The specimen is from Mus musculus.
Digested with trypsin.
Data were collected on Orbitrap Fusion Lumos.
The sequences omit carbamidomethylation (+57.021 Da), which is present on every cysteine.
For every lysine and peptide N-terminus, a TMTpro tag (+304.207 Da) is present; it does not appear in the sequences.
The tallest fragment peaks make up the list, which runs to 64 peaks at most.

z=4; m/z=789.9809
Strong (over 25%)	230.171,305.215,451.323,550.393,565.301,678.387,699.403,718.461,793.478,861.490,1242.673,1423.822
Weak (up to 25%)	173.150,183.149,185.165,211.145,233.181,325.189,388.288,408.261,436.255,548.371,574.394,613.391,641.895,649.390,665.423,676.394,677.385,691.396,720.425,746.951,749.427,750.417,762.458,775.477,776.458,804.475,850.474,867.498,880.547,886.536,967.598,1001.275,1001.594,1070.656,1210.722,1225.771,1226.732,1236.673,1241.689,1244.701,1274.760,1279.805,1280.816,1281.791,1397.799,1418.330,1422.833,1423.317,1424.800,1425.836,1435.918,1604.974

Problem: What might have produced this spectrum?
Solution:
1. MEIATKDPLNPIKQDVK | 99%

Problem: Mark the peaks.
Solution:
  451.323 y1+
  550.393 y2+
  665.423 y3+
  793.478 y4+
  1225.771 y5+
  613.391 y5++
  1435.918 y7+
  718.461 y7++
  775.477 y8++
  880.547 y10++
  436.255 b1+
  565.301 b2+
  678.387 b3+
  749.427 b4+
  850.474 b5+
  641.895 b6++
  1397.799 b7+
  699.403 b7++
  804.475 b9++
  861.490 b10++
  776.458 y4-NH3+
  408.261 a1+
  183.149 int. PL-CO
  211.145 int. PL
  325.189 int. PLN
  649.390 int. TKD
  676.394 int. KQD
  720.425 int. ATKD
  886.536 int. PIKQD
  305.215 cleaved tag